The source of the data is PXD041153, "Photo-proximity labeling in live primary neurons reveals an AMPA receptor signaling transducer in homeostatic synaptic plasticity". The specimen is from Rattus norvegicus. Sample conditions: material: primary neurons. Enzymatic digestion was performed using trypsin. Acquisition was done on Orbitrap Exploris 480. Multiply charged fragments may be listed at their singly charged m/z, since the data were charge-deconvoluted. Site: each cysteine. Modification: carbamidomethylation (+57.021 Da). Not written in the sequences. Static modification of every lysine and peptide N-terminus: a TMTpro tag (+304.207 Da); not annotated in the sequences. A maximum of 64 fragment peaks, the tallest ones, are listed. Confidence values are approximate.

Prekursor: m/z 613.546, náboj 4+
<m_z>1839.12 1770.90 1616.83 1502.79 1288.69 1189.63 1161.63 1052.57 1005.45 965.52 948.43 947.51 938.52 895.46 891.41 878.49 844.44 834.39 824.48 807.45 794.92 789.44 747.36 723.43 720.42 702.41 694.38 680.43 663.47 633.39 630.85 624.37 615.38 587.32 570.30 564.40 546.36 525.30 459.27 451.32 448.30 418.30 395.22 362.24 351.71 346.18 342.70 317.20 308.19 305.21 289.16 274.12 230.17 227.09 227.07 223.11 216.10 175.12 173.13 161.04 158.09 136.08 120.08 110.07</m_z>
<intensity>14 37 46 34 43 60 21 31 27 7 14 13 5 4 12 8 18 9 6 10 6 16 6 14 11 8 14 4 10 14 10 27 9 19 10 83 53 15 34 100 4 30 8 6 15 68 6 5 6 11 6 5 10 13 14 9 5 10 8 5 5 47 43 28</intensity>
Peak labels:
mz,ion
175.12,y1 +R
289.16,y3 +GG
346.18,y4 +G
459.27,y5 +L
587.32,y6 +Q
747.36,y7 +C
834.39,y8 +S
891.41,y9 +G
948.43,y10 +G
1005.45,y11 +G
418.30,b1 +L
546.36,b2 +Q
633.39,b3 +S
720.42,b4 +S
807.45,b5 +S
878.49,b6 +A
965.52,b7 +S
158.09,y1-NH3
570.30,y6-NH3
615.38,b3-H2O
702.41,b4-H2O
789.44,b5-H2O
947.51,b7-H2O
120.08,imm F
136.08,imm Y
305.21,tag ion
Peptide candidates: {"LQSSSASYGGGFGGGSCQLGGGR": "confident"}
PTMs: only the fixed ones
Molecular formula: C95[13C]7H160N30[15N]2O36S
Monoisotopic mass: 2450.1569 Da
Matched intensity: 40%
Neutral mass: 2450.155 Da
Order not shown by the fragments: Y8-F12